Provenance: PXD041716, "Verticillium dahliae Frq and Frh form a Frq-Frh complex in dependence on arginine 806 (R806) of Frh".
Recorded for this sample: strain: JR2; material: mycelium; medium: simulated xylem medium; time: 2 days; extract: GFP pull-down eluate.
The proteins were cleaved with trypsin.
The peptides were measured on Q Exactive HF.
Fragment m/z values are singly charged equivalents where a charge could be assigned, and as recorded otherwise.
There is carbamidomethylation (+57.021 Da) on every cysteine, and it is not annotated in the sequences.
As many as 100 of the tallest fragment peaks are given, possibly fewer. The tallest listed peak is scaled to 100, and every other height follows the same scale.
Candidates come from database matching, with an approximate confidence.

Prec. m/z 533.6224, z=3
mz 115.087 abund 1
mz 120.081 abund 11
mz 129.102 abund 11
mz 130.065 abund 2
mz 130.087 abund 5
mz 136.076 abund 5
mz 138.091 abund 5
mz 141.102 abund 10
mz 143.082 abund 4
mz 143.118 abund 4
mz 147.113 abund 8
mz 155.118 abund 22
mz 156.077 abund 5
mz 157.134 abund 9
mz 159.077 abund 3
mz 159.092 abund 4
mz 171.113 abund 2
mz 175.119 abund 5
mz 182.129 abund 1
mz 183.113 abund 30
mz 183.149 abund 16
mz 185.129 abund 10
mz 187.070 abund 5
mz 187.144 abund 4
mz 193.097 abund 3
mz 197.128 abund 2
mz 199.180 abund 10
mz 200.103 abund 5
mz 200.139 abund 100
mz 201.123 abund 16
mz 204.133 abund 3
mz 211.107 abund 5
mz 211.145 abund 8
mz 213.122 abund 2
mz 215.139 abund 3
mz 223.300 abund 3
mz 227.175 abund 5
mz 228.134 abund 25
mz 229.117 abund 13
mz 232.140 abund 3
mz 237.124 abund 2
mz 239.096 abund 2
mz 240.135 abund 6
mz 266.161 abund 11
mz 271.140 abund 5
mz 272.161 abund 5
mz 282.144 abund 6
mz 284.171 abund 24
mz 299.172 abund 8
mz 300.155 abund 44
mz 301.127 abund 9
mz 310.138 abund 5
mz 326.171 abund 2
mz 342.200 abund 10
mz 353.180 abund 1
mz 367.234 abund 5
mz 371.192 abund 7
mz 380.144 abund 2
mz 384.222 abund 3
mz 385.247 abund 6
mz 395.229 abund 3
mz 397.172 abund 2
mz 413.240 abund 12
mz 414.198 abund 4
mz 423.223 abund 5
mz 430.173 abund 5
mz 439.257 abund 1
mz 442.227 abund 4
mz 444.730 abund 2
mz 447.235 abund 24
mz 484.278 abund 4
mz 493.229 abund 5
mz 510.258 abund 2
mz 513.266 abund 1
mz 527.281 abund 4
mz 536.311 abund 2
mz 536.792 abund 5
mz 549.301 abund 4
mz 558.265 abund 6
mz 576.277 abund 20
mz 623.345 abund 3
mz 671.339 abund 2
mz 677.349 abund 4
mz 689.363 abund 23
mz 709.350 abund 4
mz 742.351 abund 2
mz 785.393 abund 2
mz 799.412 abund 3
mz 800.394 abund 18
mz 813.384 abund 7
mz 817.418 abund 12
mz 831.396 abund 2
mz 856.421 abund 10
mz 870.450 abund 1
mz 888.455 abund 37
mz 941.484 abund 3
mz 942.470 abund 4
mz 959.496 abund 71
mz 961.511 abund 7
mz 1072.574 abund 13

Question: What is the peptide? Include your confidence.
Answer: NLADLIAAQIEYHK
Probability: 99%

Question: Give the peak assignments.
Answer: {"AA-CO internal": 115.087, "y1-H2O+": 129.102, "y1-NH3+": 130.087, "Imm-Y": 136.076, "AA internal": 143.082, "y1+": 147.113, "LA-CO internal": 157.134, "AD-CO internal": 159.077, "LA internal": 185.129, "AD internal": 187.070, "LI-CO internal": 199.180, "AQ internal": 200.103, "a2+": 200.139, "DL-CO internal": 201.123, "b2-NH3+": 211.107, "LI internal": 227.175, "b2+": 228.134, "DL internal": 229.117, "y2-H2O+": 266.161, "AAQ internal": 271.140, "b3-NH3+": 282.144, "y2+": 284.171, "b3+": 299.172, "LAD internal": 300.155, "YH internal": 301.127, "DLI internal": 342.200, "QIE-H2O internal": 353.180, "QIE internal": 371.192, "IAAQ internal": 384.222, "b4-NH3+": 397.172, "LADL internal": 413.240, "b4+": 414.198, "EYH internal": 430.173, "AQIE internal": 442.227, "y7++": 444.730, "y3+": 447.235, "b5-NH3+": 510.258, "b5+": 527.281, "y9++": 536.792, "y4-H2O+": 558.265, "y4+": 576.277, "b6-NH3+": 623.345, "y5+": 689.363, "y6-H2O+": 799.412, "y6-NH3+": 800.394, "y6+": 817.418, "y7-H2O+": 870.450, "y7+": 888.455, "y8-H2O+": 941.484, "y8-NH3+": 942.470, "y8+": 959.496, "y9+": 1072.574}

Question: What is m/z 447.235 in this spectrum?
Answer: m/z: 447.235 | Ion: y3+ | Description: the last 3 residues (YHK), charge 1+